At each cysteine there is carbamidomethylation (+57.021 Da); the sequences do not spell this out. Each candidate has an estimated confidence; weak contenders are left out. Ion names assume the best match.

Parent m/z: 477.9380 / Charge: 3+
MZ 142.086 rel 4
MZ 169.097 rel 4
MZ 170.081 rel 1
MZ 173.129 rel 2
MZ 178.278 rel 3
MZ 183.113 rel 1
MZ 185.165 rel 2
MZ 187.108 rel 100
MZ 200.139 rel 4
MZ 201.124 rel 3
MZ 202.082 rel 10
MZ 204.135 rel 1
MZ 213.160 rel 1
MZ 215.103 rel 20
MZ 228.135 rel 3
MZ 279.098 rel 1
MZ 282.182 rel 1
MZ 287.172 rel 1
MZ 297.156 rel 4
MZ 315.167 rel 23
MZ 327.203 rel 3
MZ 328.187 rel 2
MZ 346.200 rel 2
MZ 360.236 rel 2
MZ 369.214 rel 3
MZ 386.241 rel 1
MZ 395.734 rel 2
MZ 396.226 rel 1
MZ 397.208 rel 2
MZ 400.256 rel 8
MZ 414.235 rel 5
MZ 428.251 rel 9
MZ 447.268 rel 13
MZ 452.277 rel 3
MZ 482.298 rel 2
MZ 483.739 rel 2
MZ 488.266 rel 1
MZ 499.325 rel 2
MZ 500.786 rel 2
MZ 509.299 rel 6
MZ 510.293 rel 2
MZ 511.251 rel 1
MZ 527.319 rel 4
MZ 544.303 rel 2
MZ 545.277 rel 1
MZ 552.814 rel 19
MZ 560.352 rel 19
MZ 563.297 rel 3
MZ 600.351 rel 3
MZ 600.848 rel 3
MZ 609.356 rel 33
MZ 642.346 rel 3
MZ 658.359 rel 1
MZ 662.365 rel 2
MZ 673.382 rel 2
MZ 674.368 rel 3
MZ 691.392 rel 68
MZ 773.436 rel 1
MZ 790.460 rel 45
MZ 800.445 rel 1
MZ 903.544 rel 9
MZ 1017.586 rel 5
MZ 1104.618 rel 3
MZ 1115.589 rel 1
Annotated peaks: [(204.135, "y2"), (360.236, "y3"), (447.268, "y4"), (560.352, "y5"), (691.392, "y6"), (346.200, "y6 2+"), (790.460, "y7"), (395.734, "y7 2+"), (903.544, "y8"), (452.277, "y8 2+"), (1017.586, "y9"), (509.299, "y9 2+"), (1104.618, "y10"), (552.814, "y10 2+"), (609.356, "y11 2+"), (215.103, "b2"), (328.187, "b3"), (642.346, "b6"), (673.382, "y6-H2O"), (674.368, "y6-NH3"), (773.436, "y7-NH3"), (500.786, "y9-NH3 2+"), (544.303, "y10-NH3 2+"), (600.351, "y11-H2O 2+"), (600.848, "y11-NH3 2+"), (397.208, "b4-H2O"), (511.251, "b5-H2O"), (187.108, "a2"), (173.129, "int LS-CO"), (183.113, "int LS-H2O"), (185.165, "int VL-CO"), (200.139, "int NL-CO"), (201.124, "int LS"), (202.082, "int SN"), (213.160, "int VL"), (228.135, "int NL"), (297.156, "int LSN-H2O"), (315.167, "int LSN"), (327.203, "int NLV"), (414.235, "int VLSN"), (428.251, "int LSNL"), (488.266, "int MISR")]
Peptide call: DVLSNLVMISRGK, 0.99
PTMs: none; Monoisotopic mass: 1430.7915 Da; Error: +0.4 ppm; Bond coverage: 10 of 12; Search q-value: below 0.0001; Protein: Breast cancer type 2 susceptibility protein (BRCA2, P51587); Position in protein: 777-789; Organism: Homo sapiens; Order not fixed by the main ion series: D1-V2, G12-K13

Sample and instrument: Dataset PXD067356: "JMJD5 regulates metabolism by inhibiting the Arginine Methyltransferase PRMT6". Species listed for the study: Homo sapiens and Mus musculus. The sample: genotype: JMJD5 wild type. Digestion: trypsin. Acquisition: HCD on Orbitrap Fusion Lumos.